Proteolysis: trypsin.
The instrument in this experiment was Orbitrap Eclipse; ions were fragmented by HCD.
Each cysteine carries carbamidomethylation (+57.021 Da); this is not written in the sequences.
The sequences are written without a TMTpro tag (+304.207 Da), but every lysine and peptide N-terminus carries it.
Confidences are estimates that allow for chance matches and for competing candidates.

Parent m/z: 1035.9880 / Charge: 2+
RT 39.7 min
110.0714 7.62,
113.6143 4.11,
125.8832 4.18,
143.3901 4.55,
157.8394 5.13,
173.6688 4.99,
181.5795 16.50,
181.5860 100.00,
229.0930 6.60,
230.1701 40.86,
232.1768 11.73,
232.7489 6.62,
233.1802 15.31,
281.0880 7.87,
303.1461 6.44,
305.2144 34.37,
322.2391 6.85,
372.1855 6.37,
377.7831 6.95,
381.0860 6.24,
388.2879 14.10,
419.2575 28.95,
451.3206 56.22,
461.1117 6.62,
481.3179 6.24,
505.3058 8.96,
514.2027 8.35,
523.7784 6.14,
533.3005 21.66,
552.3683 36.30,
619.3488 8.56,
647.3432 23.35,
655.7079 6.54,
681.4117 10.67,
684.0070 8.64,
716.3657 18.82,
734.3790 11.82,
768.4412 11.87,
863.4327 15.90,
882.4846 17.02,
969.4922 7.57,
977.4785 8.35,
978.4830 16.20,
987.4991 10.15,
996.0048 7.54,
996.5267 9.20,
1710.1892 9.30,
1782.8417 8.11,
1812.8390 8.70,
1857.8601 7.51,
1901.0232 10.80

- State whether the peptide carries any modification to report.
  Modified: yes (phosphorylation on S4).

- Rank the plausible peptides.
  NNNS[Phospho]FNNNSETK
Posterior probability: 99%

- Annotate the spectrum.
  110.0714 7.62 [n/a],
113.6143 4.11 [n/a],
125.8832 4.18 [n/a],
143.3901 4.55 [n/a],
157.8394 5.13 [n/a],
173.6688 4.99 [n/a],
181.5795 16.50 [n/a],
181.5860 100.00 [n/a],
229.0930 6.60 [n/a],
230.1701 40.86 [n/a],
232.1768 11.73 [n/a],
232.7489 6.62 [n/a],
233.1802 15.31 [n/a],
281.0880 7.87 [n/a],
303.1461 6.44 [n/a],
305.2144 34.37 [intact tag],
322.2391 6.85 [n/a],
372.1855 6.37 [n/a],
377.7831 6.95 [n/a],
381.0860 6.24 [n/a],
388.2879 14.10 [n/a],
419.2575 28.95 [b_1],
451.3206 56.22 [y_1],
461.1117 6.62 [n/a],
481.3179 6.24 [n/a],
505.3058 8.96 [a_2],
514.2027 8.35 [n/a],
523.7784 6.14 [n/a],
533.3005 21.66 [b_2],
552.3683 36.30 [y_2],
619.3488 8.56 [a_3],
647.3432 23.35 [b_3],
655.7079 6.54 [n/a],
681.4117 10.67 [y_3],
684.0070 8.64 [n/a],
716.3657 18.82 [b_4-H3PO4],
734.3790 11.82 [n/a],
768.4412 11.87 [y_4],
863.4327 15.90 [b_5-H3PO4],
882.4846 17.02 [y_5],
969.4922 7.57 [n/a],
977.4785 8.35 [b_6-H3PO4],
978.4830 16.20 [n/a],
987.4991 10.15 [n/a],
996.0048 7.54 [n/a],
996.5267 9.20 [y_6],
1710.1892 9.30 [n/a],
1782.8417 8.11 [n/a],
1812.8390 8.70 [n/a],
1857.8601 7.51 [n/a],
1901.0232 10.80 [n/a]

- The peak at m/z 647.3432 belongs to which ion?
  Ion: b_3. m/z: 647.3432. Corresponds to the first 3 residues (NNN), charge 1+.

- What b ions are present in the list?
  b1, b2 and b3.